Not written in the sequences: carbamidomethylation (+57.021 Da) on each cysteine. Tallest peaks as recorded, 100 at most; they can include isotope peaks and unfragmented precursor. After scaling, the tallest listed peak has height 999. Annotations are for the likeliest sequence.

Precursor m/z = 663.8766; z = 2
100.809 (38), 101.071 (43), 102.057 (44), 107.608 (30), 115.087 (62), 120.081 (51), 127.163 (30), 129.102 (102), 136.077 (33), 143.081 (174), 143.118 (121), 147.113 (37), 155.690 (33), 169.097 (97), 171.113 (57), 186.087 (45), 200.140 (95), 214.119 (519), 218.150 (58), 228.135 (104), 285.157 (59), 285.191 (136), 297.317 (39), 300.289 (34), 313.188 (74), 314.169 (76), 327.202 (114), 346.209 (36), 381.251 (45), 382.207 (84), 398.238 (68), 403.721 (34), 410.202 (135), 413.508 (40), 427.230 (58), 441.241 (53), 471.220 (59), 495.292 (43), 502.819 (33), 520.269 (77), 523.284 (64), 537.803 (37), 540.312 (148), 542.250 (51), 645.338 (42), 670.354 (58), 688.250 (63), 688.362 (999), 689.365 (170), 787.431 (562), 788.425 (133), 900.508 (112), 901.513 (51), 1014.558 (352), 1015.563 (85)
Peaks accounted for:
688.362: y8
787.431: y9
214.119: b3
1014.558: y11
143.081: b2
689.365: y8 M+1
540.312: b6
285.191: a4
410.202: b5-NH3
143.118: int AV-CO
327.202: int VNI
900.508: y10
228.135: int NI
129.102: y1-H2O
169.097: int PA
200.140: y2-H2O
1015.563: y11 M+1
520.269: y6
313.188: b4
398.238: int AVNI
523.284: b6-NH3
115.087: a2
285.157: int AVN
471.220: int PASSGA
218.150: y2
427.230: b5
670.354: y8-H2O
171.113: int AV
901.513: y10 M+1
381.251: int IVPA
147.113: y1
346.209: y4
Call: AAAVNIVPASSGAAK
Confidence: 0.99
Bonds covered: 10 of 14
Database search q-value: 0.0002
Protein match: Glyceraldehyde-3-phosphate dehydrogenase (gap, E6MEK7)
Precursor neutral mass: 1325.739 Da
Order taken from the database: P8-A9, G12-A13

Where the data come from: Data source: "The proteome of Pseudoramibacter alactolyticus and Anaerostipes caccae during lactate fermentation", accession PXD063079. Organisms in this study: Anaerostipes caccae and Pseudoramibacter alactolyticus. The sample: material: cells; time: mid-exponential phase. Protease used: trypsin. Fragment spectra were generated by HCD and measured on Q Exactive.